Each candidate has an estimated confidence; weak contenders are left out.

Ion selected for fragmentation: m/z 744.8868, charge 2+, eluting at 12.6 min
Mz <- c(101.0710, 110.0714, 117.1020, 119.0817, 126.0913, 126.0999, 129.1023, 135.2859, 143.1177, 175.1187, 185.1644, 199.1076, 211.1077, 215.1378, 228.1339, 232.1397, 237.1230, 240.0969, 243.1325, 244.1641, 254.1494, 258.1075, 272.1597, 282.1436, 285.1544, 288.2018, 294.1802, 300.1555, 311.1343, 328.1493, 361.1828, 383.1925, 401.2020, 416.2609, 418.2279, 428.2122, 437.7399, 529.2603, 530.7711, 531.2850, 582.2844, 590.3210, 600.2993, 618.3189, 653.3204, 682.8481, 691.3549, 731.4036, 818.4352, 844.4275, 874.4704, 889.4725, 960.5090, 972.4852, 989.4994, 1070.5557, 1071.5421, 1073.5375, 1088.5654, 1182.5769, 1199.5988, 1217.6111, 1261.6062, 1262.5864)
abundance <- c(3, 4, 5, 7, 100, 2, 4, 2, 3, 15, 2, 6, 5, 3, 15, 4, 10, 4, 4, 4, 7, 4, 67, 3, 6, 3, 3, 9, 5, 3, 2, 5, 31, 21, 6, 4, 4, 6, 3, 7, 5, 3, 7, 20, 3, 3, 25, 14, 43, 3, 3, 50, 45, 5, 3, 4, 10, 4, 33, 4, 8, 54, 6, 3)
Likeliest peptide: TK[Acetyl]EQAASLSDQLR
Probability correct: 99%
Molecular formula: C61H105N19O24 | Monoisotopic mass: 1487.7580 Da | Matched intensity: 78% | Cleavages seen: 11 of 12 | Source protein: uroporphyrinogen-III C-methyltransferase (SCO3317, Q9WX17) | Residues: 291-303 | Neutral mass: 1487.759 Da | Residues whose order the peaks leave open: T1-K2
Matched peaks: 175.1187 = y1; 288.2018 = y2; 416.2609 = y3; 531.2850 = y4; 618.3189 = y5; 731.4036 = y6; 818.4352 = y7; 889.4725 = y8; 960.5090 = y9; 1088.5654 = y10; 1217.6111 = y11; 272.1597 = b2; 401.2020 = b3; 529.2603 = b4; 600.2993 = b5; 1070.5557 = y10-18; 1071.5421 = y10-17; 1199.5988 = y11-18; 254.1494 = b2-18; 383.1925 = b3-18; 582.2844 = b5-18; 653.3204 = b6-18; 244.1641 = a2; 240.0969 = int(EQ-18); 258.1075 = int(EQ); 282.1436 = int(K[Acetyl]E-18); 300.1555 = int(K[Acetyl]E); 428.2122 = int(K[Acetyl]EQ); 101.0710 = imm(Q); 126.0913 = imm(K(ac)-17); 143.1177 = imm(K(ac))

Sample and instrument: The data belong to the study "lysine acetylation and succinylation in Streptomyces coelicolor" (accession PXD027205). The biological material was derived from Streptomyces coelicolor. Sample details: strain: M145; material: mycelium cells; medium: TSB with 50 mM glucose; time: log phase, 2 days. The peptides result from digestion with trypsin. Instrument = Q Exactive HF-X; fragmentation = HCD.